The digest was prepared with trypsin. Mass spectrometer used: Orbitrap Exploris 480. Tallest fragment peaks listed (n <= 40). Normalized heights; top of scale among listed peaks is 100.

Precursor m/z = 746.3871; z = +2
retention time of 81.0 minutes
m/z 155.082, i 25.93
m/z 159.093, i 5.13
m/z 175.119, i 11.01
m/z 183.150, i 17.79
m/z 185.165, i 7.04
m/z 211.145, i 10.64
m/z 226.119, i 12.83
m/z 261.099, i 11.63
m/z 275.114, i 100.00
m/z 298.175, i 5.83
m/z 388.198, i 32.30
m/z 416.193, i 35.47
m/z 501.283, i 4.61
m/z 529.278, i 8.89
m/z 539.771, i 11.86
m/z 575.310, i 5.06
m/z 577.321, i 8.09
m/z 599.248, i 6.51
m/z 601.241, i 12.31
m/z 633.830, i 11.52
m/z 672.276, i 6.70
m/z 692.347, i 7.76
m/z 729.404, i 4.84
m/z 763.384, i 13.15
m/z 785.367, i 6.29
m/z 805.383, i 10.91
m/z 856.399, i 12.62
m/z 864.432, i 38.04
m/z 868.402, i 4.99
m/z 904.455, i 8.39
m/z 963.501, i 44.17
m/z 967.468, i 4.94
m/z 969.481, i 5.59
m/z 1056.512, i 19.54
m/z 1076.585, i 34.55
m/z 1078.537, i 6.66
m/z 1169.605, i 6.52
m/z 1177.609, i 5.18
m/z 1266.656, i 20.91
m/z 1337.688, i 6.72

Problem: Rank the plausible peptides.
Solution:
1) GPAPLSLALAHC(cam)DVA	99%

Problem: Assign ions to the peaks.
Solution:
  155.082 b2
  226.119 b3
  298.175 internal-PLS
  601.241 y5
  633.830 y12^2
  672.276 y6
  785.367 y7
  856.399 y8
  969.481 y9
  1056.512 y10
  1169.605 y11
  1266.656 y12
  1337.688 y13

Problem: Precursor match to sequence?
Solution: Theoretical m/z 746.3849; mass error +3.0 ppm.

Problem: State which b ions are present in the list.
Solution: b2 and b3.

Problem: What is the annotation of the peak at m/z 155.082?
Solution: For m/z 155.082, the assignment is b2: the first 2 residues (GP), charge 1+.

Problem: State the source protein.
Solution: Cytochrome b6-f complex iron-sulfur subunit, chloroplastic (petC, P49728), residues 168 to 182.